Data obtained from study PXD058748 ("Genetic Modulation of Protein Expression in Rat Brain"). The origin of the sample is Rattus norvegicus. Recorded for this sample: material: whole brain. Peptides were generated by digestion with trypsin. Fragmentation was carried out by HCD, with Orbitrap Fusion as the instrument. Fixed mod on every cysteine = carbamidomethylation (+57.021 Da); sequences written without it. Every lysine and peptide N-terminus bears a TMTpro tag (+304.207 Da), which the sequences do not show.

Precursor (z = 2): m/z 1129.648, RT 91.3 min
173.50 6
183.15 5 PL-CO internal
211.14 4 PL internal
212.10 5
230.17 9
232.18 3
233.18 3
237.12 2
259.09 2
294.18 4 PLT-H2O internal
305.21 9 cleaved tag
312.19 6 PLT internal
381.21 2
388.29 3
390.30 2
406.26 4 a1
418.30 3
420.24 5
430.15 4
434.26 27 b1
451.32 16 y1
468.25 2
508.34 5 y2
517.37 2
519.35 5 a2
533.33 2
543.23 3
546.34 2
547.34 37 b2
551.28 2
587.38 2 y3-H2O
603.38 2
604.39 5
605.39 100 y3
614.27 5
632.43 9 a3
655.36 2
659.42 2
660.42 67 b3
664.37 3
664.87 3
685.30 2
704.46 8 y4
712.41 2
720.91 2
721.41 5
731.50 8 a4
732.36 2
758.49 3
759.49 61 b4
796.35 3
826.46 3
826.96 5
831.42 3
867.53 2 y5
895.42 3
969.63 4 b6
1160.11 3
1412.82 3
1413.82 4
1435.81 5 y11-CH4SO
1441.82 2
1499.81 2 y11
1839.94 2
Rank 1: ELLVPLTSSM[Oxidation]YVPGK [almost certain]
PTMs: oxidation on M10; Monoisotopic mass: 2257.2889 Da; Share of listed intensity explained: 75%; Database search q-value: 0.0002; Residues whose order the peaks leave open: P5-L6, T7-M10